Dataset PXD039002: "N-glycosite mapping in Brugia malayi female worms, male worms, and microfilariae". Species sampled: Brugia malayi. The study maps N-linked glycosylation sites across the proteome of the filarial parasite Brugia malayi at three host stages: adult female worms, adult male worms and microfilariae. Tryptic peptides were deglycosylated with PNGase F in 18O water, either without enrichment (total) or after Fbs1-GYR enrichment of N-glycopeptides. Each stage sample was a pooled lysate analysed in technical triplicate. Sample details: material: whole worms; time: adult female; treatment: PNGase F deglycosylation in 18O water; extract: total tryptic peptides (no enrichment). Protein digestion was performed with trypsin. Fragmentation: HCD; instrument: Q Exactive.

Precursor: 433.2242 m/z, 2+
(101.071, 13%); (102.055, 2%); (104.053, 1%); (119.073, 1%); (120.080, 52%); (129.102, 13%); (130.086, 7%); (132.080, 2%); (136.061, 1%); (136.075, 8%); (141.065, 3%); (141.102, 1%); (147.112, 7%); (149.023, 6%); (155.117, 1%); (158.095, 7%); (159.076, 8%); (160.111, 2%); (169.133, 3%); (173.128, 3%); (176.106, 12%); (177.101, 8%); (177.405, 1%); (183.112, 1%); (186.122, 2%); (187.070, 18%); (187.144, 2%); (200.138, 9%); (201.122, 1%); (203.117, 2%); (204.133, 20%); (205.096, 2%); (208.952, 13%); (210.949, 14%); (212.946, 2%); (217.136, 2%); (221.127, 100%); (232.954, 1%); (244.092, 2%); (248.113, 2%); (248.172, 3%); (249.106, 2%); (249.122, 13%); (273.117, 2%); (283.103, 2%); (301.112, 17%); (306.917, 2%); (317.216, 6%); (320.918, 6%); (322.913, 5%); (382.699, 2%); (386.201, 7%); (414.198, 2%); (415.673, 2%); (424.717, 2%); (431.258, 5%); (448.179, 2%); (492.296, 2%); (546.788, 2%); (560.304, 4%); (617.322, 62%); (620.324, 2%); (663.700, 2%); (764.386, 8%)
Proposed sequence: TFGENIGK - very high
Modified residues: none
Calculated monoisotopic mass: 864.4341 Da
Cleavages seen: 7 of 7
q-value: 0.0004
Source protein: BMA-EIF-3.J (Bma-eif-3.J, A0A0H5SIV7)
Residues: 109-116
Protein's organism: Brugia malayi
Stretches of unproven order: none
Assigned peaks: immonium E (102.055); immonium F (120.080); y1-H2O (129.102); y1-NH3 (130.086); y1 (147.112); int(GE-CO) (159.076); int(FG-CO) (177.101); y2-H2O (186.122); int(GE) (187.070); y2 (204.133); int(FG) (205.096); a2 (221.127); int(EN) (244.092); b2 (249.122); int(GEN-H2O) (283.103); int(GEN) (301.112); y3 (317.216); y7^2 (382.699); int(GENI) (414.198); y4 (431.258); int(FGEN) (448.179); y5 (560.304); y6 (617.322); y7 (764.386)